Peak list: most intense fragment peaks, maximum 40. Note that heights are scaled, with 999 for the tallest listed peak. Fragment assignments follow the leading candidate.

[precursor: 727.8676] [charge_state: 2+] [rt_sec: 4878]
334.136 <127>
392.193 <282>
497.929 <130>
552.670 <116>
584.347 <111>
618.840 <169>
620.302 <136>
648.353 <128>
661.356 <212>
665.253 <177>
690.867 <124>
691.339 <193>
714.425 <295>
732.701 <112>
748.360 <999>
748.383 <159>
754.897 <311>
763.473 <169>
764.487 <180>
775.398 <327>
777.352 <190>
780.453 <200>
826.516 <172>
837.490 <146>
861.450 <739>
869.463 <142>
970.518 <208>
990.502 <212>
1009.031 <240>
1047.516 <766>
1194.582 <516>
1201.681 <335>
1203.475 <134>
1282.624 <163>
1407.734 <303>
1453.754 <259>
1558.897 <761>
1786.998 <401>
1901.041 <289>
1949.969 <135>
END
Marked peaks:
392.19 → y4
620.30 → y6 +LD
691.34 → y7 +A
748.36 → y8 +G
861.45 → y9 +I
990.50 → y10 +E
1047.52 → y11 +G
1194.58 → y12 +F
334.14 → FGE internal
Putative peptide: LFFGEIGALDGGMK (near certain, 99%)
Molecular formula: C67H103N15O19S
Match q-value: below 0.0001
Residues whose order the peaks leave open: L1-F2, L9-D10, G11-K14

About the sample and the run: Proteins were cut into peptides with trypsin. Run on timsTOF Pro.